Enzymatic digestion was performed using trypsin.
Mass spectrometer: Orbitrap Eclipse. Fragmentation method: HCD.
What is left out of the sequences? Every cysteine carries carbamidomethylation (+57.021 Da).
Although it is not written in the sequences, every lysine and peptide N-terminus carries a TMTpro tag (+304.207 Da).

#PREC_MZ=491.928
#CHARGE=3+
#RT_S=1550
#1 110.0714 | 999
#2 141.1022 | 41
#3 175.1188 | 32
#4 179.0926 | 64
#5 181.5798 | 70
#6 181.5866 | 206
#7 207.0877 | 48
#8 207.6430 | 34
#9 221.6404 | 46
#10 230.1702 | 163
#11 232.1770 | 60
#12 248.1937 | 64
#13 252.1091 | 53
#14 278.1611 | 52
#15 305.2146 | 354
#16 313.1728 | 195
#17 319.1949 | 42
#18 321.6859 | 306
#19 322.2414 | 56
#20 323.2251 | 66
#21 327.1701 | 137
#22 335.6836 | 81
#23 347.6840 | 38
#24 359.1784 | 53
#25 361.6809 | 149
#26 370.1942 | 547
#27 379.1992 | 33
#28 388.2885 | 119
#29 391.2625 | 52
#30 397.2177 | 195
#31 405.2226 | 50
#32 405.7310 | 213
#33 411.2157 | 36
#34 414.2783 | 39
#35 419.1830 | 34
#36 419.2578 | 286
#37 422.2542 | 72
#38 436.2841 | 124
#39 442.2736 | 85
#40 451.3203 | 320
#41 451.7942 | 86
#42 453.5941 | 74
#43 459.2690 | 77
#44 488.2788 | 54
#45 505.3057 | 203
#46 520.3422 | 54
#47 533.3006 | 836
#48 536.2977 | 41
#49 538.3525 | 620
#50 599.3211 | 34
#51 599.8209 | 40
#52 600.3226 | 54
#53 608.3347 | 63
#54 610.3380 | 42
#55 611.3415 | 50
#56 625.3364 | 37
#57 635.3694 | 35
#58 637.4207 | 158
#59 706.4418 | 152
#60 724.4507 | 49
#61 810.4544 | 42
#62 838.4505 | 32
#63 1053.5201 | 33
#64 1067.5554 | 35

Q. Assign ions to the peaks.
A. 451.3203 (y1 +K), 538.3525 (y2 +S), 637.4207 (y3 +V), 419.2578 (b1 +N), 533.3006 (b2 +N), 335.6836 (b3 2+ +H), 419.1830 (b4 2+ +S[Phospho]), 520.3422 (y2-H2O), 706.4418 (y4-H3PO4), 422.2542 (y5-H3PO4 2+), 327.1701 (b3-NH3 2+), 370.1942 (b4-H3PO4 2+), 838.4505 (b5-H3PO4), 391.2625 (a1), 505.3057 (a2), 459.2690 (precursor-H3PO4 3+), 252.1091 (int NH), 110.0714 (immonium H), 305.2146 (cleaved tag)

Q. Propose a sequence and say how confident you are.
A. NNHS[Phospho]VSK
Assignment confidence: 99%

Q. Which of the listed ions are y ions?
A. y1, y2 and y3.

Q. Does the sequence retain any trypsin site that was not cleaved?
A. The peptide contains none.

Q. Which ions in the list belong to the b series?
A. b1, b2, b3 and b4.

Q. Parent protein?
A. Crossover junction endonuclease MUS81 (PF3D7_1449400, Q8IKY1), residues 943 to 949.